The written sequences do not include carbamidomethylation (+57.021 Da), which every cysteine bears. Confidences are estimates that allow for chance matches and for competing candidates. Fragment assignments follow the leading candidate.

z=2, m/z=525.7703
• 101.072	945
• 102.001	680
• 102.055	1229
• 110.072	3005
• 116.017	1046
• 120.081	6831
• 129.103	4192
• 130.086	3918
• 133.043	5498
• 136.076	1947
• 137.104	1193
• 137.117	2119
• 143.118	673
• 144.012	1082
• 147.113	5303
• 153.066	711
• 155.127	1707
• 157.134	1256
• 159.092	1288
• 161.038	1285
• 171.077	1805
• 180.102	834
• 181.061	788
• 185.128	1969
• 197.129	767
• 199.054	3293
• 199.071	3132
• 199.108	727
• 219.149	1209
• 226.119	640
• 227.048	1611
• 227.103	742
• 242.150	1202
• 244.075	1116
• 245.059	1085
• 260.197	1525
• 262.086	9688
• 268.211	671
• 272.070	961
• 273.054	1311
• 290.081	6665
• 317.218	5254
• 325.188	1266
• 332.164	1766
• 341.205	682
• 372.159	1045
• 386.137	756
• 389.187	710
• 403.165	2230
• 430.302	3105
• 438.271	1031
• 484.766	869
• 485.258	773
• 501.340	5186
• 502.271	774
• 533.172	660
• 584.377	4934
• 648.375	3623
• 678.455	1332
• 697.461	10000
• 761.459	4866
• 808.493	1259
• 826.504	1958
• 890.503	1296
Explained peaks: 102.055 [imm. E] | 129.103 [y1-18] | 130.086 [y1-17] | 133.043 [a1] | 147.113 [y1] | 157.134 [int(AL-28)] | 185.128 [int(AL)] | 242.150 [int(ALG)] | 260.197 [y2] | 262.086 [a2] | 272.070 [b2-18] | 290.081 [b2] | 317.218 [y3] | 332.164 [int(LM[+15.9949]A)] | 389.187 [int(M[+15.9949]ALG)] | 403.165 [b3] | 430.302 [y4] | 501.340 [y5] | 584.377 [y6-64] | 648.375 [y6] | 697.461 [y7-64] | 761.459 [y7] | 826.504 [y8-64] | 890.503 [y8]
Hits:
* CELM[+15.9949]ALGLK (99%)
PTMs: oxidation on M4; Theoretical neutral mass: 1049.5249 Da; Share of listed intensity explained: 62%; Backbone bonds with an ion: 8 of 8; Source protein: Splicing regulator SDE2 (SDE2, Q6IQ49); Taxon: Homo sapiens; Observed mass: 1049.526 Da

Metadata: The analysed material came from Homo sapiens. Experimental condition: strain: HEK293; material: cells; extract: total proteome; method: SILAC labelling; fraction: 12. Protease for the digest: trypsin. Note that fragmentation was by HCD.